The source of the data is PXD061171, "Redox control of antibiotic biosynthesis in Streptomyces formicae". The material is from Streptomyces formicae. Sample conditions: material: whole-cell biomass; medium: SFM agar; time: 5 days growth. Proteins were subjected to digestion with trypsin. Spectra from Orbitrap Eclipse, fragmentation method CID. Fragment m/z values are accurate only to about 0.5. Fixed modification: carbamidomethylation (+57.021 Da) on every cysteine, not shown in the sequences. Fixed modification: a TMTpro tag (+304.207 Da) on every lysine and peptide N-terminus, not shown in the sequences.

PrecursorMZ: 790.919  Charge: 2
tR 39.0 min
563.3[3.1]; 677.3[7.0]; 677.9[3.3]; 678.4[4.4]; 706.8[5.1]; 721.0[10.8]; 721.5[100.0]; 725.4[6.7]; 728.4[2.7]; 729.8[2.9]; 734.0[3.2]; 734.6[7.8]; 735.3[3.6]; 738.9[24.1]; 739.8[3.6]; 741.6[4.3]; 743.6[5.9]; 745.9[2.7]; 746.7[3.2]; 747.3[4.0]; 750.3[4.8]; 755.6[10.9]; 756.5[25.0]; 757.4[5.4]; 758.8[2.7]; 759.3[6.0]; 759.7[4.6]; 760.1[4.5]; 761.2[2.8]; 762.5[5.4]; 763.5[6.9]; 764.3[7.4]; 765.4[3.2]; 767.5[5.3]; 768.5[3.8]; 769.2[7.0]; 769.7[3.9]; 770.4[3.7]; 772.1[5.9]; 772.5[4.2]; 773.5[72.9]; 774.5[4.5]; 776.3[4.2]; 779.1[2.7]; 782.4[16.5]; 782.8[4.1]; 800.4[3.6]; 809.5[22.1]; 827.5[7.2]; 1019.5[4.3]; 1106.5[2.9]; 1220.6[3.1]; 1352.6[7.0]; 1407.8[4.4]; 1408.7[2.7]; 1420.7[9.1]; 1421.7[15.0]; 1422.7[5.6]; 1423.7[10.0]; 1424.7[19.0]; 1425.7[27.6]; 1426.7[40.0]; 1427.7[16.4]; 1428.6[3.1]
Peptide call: GGGSGGIGATSSNVR (prob. 0.90)
Chemical formula: C57[13C]7H110N20[15N]2O24; Calculated mass: 1579.8239 Da; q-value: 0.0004; Neutral mass: 1579.823 Da
Peak identities:
563.3: b4
677.3: b6
772.5: b7-H2O
1019.5: b10
1106.5: b11